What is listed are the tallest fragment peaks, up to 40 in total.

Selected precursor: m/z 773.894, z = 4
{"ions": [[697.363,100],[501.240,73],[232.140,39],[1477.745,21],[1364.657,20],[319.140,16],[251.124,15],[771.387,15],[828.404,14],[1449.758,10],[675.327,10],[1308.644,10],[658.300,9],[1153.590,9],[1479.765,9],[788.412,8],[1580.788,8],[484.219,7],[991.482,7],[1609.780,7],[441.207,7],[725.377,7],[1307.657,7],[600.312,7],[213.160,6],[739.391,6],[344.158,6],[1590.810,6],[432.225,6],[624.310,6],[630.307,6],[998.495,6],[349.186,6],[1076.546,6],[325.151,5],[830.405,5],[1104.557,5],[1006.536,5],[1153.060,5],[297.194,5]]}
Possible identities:
#1 FGNIGWLPGGLTVNRPNWDGLMPVPGDGR | probable
Monoisotopic mass: 3091.5450 Da
Bond coverage: 12 of 28
From protein: Penicillin amidase (Peptidase S45) (Rmet_5635, Q1LBI2)
Protein positions: 464-492
Organism: Cupriavidus metallidurans
Measured neutral mass: 3091.547 Da
Labelled peaks:
y2: 232.140
y5++: 251.124
b3: 319.140
y7++: 349.186
b4: 432.225
y5-NH3: 484.219
y5: 501.240
y6: 600.312
b6-NH3: 658.300
b6: 675.327
y7: 697.363
b7-NH3: 771.387
b7: 788.412
y8: 828.404
y10: 998.495
b20++: 1076.546
y21++: 1104.557
y22++: 1153.060

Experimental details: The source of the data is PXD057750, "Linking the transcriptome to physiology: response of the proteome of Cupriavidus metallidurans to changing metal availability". Taxon: Cupriavidus metallidurans CH34. Conditions of this sample: medium: Tris-buffered mineral salt medium with sodium gluconate. Protease for the digest: trypsin. These are HCD spectra acquired on Orbitrap Exploris 480.